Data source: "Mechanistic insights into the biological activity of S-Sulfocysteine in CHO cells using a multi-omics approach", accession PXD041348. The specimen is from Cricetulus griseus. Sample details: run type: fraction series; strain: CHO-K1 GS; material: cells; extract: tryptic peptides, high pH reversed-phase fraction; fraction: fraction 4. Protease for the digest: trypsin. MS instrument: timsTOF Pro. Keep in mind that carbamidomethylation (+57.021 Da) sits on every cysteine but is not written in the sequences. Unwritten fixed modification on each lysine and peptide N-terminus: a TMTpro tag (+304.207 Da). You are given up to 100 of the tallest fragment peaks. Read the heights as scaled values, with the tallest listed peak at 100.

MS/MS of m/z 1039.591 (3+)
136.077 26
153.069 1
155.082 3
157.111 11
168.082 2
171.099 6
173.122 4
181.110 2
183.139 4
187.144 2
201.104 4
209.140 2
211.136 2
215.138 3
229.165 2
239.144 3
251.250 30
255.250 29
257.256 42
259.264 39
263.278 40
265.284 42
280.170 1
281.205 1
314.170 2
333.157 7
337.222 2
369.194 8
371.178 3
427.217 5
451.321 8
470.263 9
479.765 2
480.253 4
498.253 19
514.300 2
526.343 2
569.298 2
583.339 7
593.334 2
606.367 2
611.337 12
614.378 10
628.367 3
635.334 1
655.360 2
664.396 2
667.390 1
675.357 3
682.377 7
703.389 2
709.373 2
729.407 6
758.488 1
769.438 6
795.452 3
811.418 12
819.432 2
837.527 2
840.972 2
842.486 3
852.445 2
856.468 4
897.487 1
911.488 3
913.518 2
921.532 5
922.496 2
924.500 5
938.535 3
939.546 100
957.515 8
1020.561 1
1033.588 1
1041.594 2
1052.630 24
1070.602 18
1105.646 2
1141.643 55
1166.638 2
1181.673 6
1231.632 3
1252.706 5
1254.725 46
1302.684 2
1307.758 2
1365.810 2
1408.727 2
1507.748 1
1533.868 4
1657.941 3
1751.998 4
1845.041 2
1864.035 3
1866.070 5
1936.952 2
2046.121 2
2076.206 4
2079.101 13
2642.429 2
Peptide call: ISTYSTIAIPSLEAIAELPLDYK (confident)
Modified residues: only the fixed ones | Elemental formula: C132[13C]14H236N26[15N]4O43 | Cleavages seen: 16 of 22 | Observed mass: 3115.751 Da
Marked peaks: 136.077 imm Y; 187.144 internal-TI-CO; 215.138 internal-TI; 314.170 internal-LEA; 427.217 internal-PSLE; 451.321 y1; 498.253 internal-PSLEA; 606.367 b3; 611.337 internal-PSLEAI; 614.378 y2; 729.407 y3; 769.438 b4; 842.486 y4; 856.468 b5; 921.532 y5-H2O; 939.546 y5; 957.515 b6; 1033.588 prec-H2O³⁺; 1052.630 y6; 1070.602 b7; 1141.643 b8; 1181.673 y7; 1252.706 y8; 1254.725 b9; 1365.810 y9; 1533.868 b12-H2O; 1751.998 b14; 1845.041 y14-H2O